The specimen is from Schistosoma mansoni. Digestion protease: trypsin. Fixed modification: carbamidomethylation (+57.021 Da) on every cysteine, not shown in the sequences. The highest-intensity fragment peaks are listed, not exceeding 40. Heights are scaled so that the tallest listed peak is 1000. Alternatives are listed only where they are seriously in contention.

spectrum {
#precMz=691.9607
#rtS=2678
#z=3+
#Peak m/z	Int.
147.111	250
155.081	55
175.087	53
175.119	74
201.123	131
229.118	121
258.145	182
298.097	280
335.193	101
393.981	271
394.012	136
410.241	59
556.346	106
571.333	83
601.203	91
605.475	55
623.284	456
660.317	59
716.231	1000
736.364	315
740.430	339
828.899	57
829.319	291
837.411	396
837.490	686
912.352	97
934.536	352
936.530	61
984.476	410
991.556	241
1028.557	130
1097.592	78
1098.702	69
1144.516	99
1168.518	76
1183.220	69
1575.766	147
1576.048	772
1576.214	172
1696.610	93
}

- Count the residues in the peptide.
  The peptide is 17 residues long.

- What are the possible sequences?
  1. HCSTDDITCFTLCQSTK	0.99

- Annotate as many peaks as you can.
  147.111 (y1 +K) | 335.193 (y3 +ST) | 623.284 (y5 +CQ) | 736.364 (y6 +L) | 837.411 (y7 +T) | 984.476 (y8 +F) | 1144.516 (y9 +C) | 298.097 (b2 +HC) | 601.203 (b5 +STD) | 716.231 (b6 +D) | 829.319 (b7 +I) | 912.352 (b8-H2O)
Further peaks fit a co-eluting peptide: LDYGPPPSPVNVK [z=2] - 229.118 (b2) | 556.346 (y5) | 740.430 (y7) | 934.536 (y9) | 991.556 (y10)